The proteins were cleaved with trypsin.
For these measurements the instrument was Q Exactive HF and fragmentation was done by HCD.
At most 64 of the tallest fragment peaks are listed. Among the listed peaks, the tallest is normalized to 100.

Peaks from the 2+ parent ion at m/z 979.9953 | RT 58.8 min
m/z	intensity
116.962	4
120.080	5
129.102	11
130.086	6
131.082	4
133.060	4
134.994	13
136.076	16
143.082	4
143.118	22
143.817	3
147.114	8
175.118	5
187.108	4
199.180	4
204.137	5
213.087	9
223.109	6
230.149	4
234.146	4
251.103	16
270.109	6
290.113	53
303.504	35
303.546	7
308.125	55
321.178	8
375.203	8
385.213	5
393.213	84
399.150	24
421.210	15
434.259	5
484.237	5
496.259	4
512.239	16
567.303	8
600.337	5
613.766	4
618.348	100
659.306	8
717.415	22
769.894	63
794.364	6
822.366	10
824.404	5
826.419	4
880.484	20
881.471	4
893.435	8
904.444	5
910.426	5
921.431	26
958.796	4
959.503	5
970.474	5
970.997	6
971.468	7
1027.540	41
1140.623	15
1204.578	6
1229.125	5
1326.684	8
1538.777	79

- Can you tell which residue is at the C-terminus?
  Lysine, i.e. K.

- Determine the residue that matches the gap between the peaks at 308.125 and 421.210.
  A gap of 113.085 fits leucine or isoleucine (L/I), residue mass 113.084.

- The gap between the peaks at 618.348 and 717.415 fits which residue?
  Gap 99.067: valine (V), residue mass 99.068.

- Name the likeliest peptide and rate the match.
  YSGIPDGEIFYVPSLSSK, probability 99%

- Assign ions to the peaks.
  120.080 imm(F), 129.102 y(1)-H2O, 130.086 y(1)-NH3, 136.076 imm(Y), 147.114 y(1), 213.087 int PD, 223.109 a(2), 234.146 y(2), 251.103 b(2), 270.109 int PDG, 290.113 b(3)-H2O, 308.125 b(3), 321.178 y(3), 393.213 a(4), 399.150 int PDGE, 421.210 b(4), 434.259 y(4), 512.239 int PDGEI, 600.337 y(6)-H2O, 618.348 y(6), 659.306 int PDGEIF, 717.415 y(7), 769.894 y(14)²⁺, 880.484 y(8), 970.997 prec-H2O²⁺, 971.468 prec-NH3²⁺, 1027.540 y(9), 1140.623 y(10), 1326.684 y(12), 1538.777 y(14)

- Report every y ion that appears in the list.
  y1, y2, y3, y4, y6, y7, y8, y9, y10, y12 and y14.